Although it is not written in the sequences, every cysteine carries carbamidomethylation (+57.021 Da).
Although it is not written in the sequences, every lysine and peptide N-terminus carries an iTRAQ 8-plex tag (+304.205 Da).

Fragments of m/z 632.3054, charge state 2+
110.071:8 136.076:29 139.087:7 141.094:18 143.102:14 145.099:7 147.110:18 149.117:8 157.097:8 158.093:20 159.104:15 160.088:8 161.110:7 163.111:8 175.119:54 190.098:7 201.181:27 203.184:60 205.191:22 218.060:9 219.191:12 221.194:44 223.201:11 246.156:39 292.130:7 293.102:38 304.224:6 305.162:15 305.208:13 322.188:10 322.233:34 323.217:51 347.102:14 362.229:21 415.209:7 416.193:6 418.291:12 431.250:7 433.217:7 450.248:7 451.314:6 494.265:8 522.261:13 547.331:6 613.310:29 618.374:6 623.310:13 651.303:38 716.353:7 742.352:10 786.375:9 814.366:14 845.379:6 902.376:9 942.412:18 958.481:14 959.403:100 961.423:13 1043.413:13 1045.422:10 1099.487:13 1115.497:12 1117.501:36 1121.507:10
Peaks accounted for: y1 +R at 175.119; y2 +F at 322.188; y3 +Q at 450.248; y4 +Y at 613.310; y5 +E at 742.352; y6 +C at 902.376; b1 +G at 362.229; b2 +C at 522.261; b3 +E at 651.303; b4 +Y at 814.366; b5 +Q at 942.412; y1-NH3 at 158.093; y2-NH3 at 305.162; y3-NH3 at 433.217; a2 at 494.265; a4 at 786.375; precursor-H2O++ at 623.310; imm(Y) at 136.076; cleaved tag at 305.208
Possible identities:
1) GCEYQFR - 99%
Elemental formula: C48[13C]7H82N15[15N]O16S
Calculated monoisotopic mass: 1262.6021 Da
Mass error: -4.6 ppm
Share of listed intensity explained: 30%
Peptide ends: one end was not made by the enzyme
Residues the ladder does not order: none

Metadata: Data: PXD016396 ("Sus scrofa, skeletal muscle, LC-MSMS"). Species: Sus scrofa domesticus. Sample conditions: run type: fraction series; strain: Duroc x Landrace x Large White crossbred; material: longissimus dorsi skeletal muscle; multiplexed diets: control (1.31% lysine), lysine deficiency (0.83% lysine), lysine rescue, pooled reference; fraction: 10. Enzymatic digestion was performed using trypsin. The spectra come from Orbitrap Fusion, and fragmentation was by HCD.